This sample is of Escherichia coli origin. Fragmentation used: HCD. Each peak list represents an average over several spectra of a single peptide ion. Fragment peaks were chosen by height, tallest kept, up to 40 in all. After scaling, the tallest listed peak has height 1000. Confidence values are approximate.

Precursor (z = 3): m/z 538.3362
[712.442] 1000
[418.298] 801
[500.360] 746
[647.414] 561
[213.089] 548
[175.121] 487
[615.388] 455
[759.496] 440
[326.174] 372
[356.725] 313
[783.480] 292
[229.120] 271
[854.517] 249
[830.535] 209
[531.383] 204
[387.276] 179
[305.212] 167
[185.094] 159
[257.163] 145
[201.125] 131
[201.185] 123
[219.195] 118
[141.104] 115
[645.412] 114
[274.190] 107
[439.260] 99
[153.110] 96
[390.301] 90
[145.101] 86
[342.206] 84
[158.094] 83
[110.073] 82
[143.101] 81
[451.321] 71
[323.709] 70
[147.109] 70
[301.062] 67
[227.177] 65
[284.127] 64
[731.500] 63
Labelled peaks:
175.121 y1
274.190 y2
387.276 y3
500.360 y4
615.388 y5
712.442 y6
356.725 y6²⁺
783.480 y7
854.517 y8
418.298 b1
531.383 b2
759.496 b4
830.535 b5
158.094 y1-NH3
257.163 y2-NH3
390.301 a1
731.500 a4
185.094 internal PD-CO
201.125 internal LD-CO
213.089 internal PD
227.177 internal II
229.120 internal LD
284.127 internal APD
326.174 internal PDI
342.206 internal LDL
439.260 internal PDII
305.212 tag ion
Candidates, best first:
1. [+304.2054]-LLDLAAPDIIVR, 99%
Mods: an iTRAQ 8-plex tag on the N-terminus | Chemical formula: C67[13C]7H129N18[15N]O20 | Theoretical neutral mass: 1611.9866 Da | Share of listed intensity explained: 83% | Organism: Escherichia coli | Order not fixed by the main ion series: D3-L4